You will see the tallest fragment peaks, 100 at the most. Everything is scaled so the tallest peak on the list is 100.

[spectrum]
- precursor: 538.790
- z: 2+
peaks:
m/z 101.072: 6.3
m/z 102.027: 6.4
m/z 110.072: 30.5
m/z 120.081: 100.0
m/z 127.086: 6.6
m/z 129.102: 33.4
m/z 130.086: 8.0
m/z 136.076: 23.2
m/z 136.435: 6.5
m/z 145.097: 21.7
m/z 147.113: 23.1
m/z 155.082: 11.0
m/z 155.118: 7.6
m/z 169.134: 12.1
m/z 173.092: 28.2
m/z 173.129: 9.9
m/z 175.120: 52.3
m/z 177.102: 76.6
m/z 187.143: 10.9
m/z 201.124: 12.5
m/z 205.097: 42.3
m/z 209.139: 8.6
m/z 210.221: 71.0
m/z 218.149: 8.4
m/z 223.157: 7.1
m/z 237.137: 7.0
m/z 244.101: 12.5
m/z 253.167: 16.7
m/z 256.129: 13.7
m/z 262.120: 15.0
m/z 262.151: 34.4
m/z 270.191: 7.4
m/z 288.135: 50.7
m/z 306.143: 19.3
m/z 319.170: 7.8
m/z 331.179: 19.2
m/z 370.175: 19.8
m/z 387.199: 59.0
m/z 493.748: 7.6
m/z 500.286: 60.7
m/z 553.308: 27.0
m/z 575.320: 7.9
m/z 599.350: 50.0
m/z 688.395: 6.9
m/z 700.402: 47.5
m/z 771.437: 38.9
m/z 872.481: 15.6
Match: GFTATVIPN(deam)R
Est. probability: 98%
Molecular formula: C48H77N13O15; Monoisotopic mass: 1075.5662 Da; Intensity explained: 61%; Backbone bonds with an ion: 7 of 9; Measured neutral mass: 1075.565 Da
Ion assignments: [(120.081, "F immonium"), (145.097, "int TA-CO"), (155.082, "int TA-H2O"), (173.092, "int TA"), (173.129, "int TV-CO"), (175.120, "y1"), (177.102, "a2"), (201.124, "int TV"), (205.097, "b2"), (288.135, "b3-H2O"), (306.143, "b3"), (370.175, "y3-NH3"), (387.199, "y3"), (500.286, "y4"), (599.350, "y5"), (700.402, "y6"), (771.437, "y7"), (872.481, "y8")]

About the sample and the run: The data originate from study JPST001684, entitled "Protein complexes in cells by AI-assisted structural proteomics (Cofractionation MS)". The sample originates from Bacillus subtilis subsp. subtilis str. 168. Conditions of this sample: strain: 168. Cleavage enzyme: trypsin. The instrument was Q Exactive.